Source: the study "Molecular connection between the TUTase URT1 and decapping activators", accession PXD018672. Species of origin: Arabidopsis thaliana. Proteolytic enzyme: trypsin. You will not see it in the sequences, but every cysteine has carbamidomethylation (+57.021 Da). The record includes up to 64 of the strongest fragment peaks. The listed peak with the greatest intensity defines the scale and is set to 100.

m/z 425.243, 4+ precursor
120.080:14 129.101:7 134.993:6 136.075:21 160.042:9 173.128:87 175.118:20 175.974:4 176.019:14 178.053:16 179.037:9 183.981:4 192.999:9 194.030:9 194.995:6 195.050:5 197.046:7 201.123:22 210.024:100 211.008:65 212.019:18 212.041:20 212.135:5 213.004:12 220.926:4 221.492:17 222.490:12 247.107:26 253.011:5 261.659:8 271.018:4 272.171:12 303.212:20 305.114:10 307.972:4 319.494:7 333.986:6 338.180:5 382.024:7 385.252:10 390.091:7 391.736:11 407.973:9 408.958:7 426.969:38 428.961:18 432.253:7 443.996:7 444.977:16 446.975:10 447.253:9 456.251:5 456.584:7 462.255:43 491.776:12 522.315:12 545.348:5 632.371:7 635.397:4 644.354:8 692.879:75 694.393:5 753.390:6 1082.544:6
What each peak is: 175.118 y1+, 303.212 y2+, 432.253 y3+, 632.371 y5+, 644.354 y10++, 692.879 y11++, 462.255 y11+++, 201.123 b2+, 173.128 a2+, 753.390 internal PQRLEE
Leading candidate: LSLPQRLEESLEKR 0.99
Formula: C73H128N22O24; Backbone bonds with an ion: 7 of 13; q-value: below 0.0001